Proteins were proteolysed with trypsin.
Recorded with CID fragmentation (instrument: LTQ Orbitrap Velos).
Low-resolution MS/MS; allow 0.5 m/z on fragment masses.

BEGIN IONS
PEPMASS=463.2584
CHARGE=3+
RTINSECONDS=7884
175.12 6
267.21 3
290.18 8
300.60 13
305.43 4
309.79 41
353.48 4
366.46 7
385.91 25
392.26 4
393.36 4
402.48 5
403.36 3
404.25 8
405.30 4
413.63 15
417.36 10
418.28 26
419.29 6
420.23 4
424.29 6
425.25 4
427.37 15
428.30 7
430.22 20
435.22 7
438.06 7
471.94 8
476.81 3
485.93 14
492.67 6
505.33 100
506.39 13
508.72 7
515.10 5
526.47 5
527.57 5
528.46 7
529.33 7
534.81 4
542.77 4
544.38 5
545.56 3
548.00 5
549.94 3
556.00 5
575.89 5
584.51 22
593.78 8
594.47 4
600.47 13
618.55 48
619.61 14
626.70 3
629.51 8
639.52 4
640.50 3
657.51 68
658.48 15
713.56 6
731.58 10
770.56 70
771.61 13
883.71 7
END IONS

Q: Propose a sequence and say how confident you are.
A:
  MALLDILLSQDR: very strong

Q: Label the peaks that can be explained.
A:
mz,ion
505.33,y4
770.56,b7
657.51,b6
618.55,y5
309.79,y5(2+)
418.28,y3
385.91,b7(2+)
584.51,y10-18(2+)
658.48,b6 iso1
485.93,b9(2+)
619.61,y5 iso1
771.61,b7 iso1
600.47,y5-18
506.39,y4 iso1
731.58,y6
593.78,y10(2+)
290.18,y2
366.46,y6(2+)
883.71,b8
419.29,y3 iso1
544.38,b5
549.94,b10(2+)

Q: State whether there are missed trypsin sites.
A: There are none.

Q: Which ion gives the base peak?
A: Identity of m/z 505.33: y4 - the last 4 residues (SQDR), charge 1+.

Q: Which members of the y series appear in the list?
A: y2, y3, y4, y5, y6 and y10.